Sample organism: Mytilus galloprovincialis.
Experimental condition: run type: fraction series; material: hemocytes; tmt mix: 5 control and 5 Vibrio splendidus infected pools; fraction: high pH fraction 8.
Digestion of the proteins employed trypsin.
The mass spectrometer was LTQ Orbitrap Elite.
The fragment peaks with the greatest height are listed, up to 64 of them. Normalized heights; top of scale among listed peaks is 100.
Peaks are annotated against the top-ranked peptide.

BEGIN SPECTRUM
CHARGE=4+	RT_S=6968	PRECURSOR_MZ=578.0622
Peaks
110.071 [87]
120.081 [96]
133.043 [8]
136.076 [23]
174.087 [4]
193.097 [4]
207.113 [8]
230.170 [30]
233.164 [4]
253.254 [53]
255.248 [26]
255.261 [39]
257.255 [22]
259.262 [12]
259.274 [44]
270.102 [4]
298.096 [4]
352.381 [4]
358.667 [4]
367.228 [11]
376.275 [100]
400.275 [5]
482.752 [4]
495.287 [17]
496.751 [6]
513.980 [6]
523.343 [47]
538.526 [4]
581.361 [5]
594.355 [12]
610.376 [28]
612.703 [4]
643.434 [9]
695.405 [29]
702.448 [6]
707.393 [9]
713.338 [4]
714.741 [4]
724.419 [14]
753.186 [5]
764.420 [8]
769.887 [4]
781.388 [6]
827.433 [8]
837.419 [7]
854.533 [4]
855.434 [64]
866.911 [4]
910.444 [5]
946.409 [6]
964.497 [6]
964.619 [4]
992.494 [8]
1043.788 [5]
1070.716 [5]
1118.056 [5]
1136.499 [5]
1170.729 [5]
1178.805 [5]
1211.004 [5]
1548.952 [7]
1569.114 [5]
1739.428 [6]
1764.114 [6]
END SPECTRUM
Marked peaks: imm(H) at 110.07; imm(F) at 120.08; imm(C(cam)) at 133.04; imm(Y) at 136.08; cleaved tag at 230.17; int. C[+57.0215]H-CO at 270.10; int. C[+57.0215]H at 298.10; b1 at 367.23; y1 at 376.28; b2 at 495.29; b6++ at 496.75; y2 at 523.34; b3 at 594.36; y3 at 610.38; b4 at 695.41; y4-NH3 at 707.39; y4 at 724.42; a5 at 827.43; b5-H2O at 837.42; b5 at 855.43; a6 at 964.50; b6 at 992.49
Suggested sequence: [+229.1629]-HQVTC[+57.0215]HLGYFLNSFK[+229.1629] - 99%
Mods: a TMT 6/10/11-plex tag on the N-terminus, carbamidomethylation on C5 and a TMT 6/10/11-plex tag on K15
Chemical formula: C101[13C]8H163N25[15N]2O26S
Calculated mass: 2308.2192 Da
Intensity explained: 62%
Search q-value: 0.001
Taxon: Mytilus galloprovincialis
Residues whose order the peaks leave open: L7-L11